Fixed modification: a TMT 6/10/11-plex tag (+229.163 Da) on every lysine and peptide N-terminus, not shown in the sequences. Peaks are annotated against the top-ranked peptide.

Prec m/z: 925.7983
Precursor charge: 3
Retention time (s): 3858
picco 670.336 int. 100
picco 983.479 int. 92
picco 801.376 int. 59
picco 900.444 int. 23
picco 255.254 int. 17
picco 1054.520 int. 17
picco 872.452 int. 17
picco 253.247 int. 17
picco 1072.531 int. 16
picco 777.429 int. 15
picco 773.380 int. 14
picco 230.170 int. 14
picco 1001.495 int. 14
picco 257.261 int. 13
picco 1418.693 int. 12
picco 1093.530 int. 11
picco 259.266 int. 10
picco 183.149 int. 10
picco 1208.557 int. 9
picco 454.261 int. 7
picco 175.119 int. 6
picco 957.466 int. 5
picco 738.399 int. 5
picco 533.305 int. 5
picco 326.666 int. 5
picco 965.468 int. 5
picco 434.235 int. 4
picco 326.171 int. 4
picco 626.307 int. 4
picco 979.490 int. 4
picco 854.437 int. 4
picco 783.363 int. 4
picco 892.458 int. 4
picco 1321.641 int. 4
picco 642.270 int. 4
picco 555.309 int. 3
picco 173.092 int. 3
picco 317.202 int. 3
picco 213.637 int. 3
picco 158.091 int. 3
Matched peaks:
  175.119 y1
  434.235 y4
  533.305 y5
  777.429 y7
  892.458 y8
  979.490 y9
  1093.530 y10
  1208.557 y11
  1321.641 y12
  1418.693 y13
  317.202 b1
  454.261 b2
  555.309 b3
  670.336 b4
  801.376 b5
  900.444 b6
  1001.495 b7
  1072.531 b8
  158.091 y1-NH3
  326.666 b4-H2O(2+)
  783.363 b5-H2O
  983.479 b7-H2O
  1054.520 b8-H2O
  773.380 a5
  872.452 a6
  173.092 internal TA
  326.171 internal PID
  642.270 internal PIDNSD
  230.170 whole tag
Leading candidate: SHTDMVTAIATPIDNSDMIVTASR
Confidence in the match: near certain
Not ruled out: none found
Monoisotopic mass: 2774.3782 Da; Precursor mass error: -1.8 ppm; Matched intensity: 84%; Bond coverage: 18 of 23; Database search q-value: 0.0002; Neutral mass: 2774.373 Da

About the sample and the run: The specimen is from Lathyrus oleraceus subsp. oleraceus. Conditions of this sample: material: seed protein isolate. Digestion enzyme: trypsin. MS instrument: Q Exactive.